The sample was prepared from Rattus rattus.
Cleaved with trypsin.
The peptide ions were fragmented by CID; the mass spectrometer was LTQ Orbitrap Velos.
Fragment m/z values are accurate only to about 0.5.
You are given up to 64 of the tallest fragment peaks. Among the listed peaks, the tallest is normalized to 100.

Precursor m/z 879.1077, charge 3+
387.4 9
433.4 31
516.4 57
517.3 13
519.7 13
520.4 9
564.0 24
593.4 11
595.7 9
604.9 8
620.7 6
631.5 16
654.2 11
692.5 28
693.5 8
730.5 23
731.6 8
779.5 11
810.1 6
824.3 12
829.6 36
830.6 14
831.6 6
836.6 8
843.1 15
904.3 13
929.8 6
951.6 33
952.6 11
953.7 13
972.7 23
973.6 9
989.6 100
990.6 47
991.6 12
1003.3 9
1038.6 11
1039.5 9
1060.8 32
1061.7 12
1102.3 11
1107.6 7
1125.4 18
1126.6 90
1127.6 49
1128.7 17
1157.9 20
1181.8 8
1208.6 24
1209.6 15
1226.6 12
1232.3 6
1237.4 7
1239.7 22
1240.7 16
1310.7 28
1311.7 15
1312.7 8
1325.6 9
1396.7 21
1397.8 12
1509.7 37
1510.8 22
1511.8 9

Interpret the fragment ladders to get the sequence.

The 3+ precursor at m/z 879.1077 corresponds to a neutral mass of 2634.301 Da.

From a start of water plus a proton (19.018), the y ions read from the C-terminal end:
y 387.4: +368.4 = a gap that this step does not resolve
y 516.4: +129.0 = E
y 631.5: +115.1 = D
y 730.5: +99.0 = V
y 829.6: +99.1 = V
y 989.6: +160.0 = C(+57.02)
y 1126.6: +137.0 = H
y 1239.7: +113.1 = L/I
y 1310.7: +71.0 = A
Delta (MH+ - last y): 1324.6 = a gap that this step does not resolve

Start at 1.007 (a proton) and follow the b series from the N-terminus:
b1 433.4: +432.4 = Q with the terminal +304.21
b2 593.4: +160.0 = C(+57.02)
b3 692.5: +99.1 = V
b4 779.5: +87.0 = S
b5 836.6: +57.1 = G
b6 951.6: +115.0 = D
b7 1038.6: +87.0 = S
b9 1226.6: +188.0 = a gap that could be G + M, or S + T
b10 1325.6: +99.0 = V
b11 1396.7: +71.1 = A
b12 1509.7: +113.0 = L/I

Sequence with mass gaps: [iTRAQ8plex]-QC[Carbamidomethyl]VSGDS(188.0 Da)VALHC[Carbamidomethyl]VVDE(368.4 Da). L = Leu or Ile.

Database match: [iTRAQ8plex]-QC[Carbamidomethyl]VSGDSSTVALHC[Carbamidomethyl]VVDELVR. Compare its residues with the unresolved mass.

The gap of 188.0 is ST, calculated 188.080.
The gap of 368.4 is LVR, calculated 368.254.
Its calculated mass is 2634.305 Da, and the precursor gives 2634.301.

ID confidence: confident
Peak assignments:
y3+: 387.4
b1+: 433.4
y4+: 516.4
y4+ 13C: 517.3
y9++: 564.0
b2+: 593.4
y10++: 620.7
y5+: 631.5
b3+: 692.5
b3+ 13C: 693.5
y6+: 730.5
y6+ 13C: 731.6
b4+: 779.5
b13++: 824.3
y7+: 829.6
y7+ 13C: 830.6
b5+: 836.6
y15++: 843.1
b14++: 904.3
b6+: 951.6
b6+ 13C: 952.6
b15++: 953.7
y18++: 972.7
y8+: 989.6
y8+ 13C: 990.6
b16++: 1003.3
b7+: 1038.6
b7+ 13C: 1039.5
b17++: 1060.8
y20++: 1102.3
b8-H2O+: 1107.6
y9+: 1126.6
y9+ 13C: 1127.6
b19++: 1181.8
b9-H2O+: 1208.6
b9+: 1226.6
y10+: 1239.7
y10+ 13C: 1240.7
y11+: 1310.7
y11+ 13C: 1311.7
b10+: 1325.6
b11+: 1396.7
b11+ 13C: 1397.8
b12+: 1509.7